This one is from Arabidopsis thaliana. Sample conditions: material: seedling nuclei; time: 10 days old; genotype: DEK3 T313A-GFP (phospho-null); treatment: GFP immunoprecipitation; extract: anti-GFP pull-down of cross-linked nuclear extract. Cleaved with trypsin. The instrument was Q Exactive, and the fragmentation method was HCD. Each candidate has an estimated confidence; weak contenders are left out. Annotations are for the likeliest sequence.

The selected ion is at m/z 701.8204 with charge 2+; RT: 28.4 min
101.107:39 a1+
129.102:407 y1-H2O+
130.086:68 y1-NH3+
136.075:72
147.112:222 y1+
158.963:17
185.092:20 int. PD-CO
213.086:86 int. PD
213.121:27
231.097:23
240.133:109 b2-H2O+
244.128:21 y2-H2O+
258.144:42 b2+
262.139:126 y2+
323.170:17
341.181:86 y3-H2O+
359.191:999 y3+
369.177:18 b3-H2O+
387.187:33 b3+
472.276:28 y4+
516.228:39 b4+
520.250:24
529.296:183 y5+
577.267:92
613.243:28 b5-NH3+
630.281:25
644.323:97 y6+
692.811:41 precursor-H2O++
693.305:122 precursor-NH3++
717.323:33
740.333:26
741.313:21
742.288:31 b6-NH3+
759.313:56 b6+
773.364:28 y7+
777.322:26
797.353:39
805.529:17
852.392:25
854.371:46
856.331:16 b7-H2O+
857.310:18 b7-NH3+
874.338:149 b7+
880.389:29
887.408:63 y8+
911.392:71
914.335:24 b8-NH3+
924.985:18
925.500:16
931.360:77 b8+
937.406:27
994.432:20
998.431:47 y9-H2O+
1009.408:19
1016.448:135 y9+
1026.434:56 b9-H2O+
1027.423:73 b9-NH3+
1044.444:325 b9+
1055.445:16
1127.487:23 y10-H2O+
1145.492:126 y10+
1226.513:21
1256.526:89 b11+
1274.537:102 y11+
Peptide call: KEEENEN(deam)GIPDK - 0.99
PTMs: deamidation on N7 | Backbone bonds with an ion: 11 of 11 | Measured neutral mass: 1401.626 Da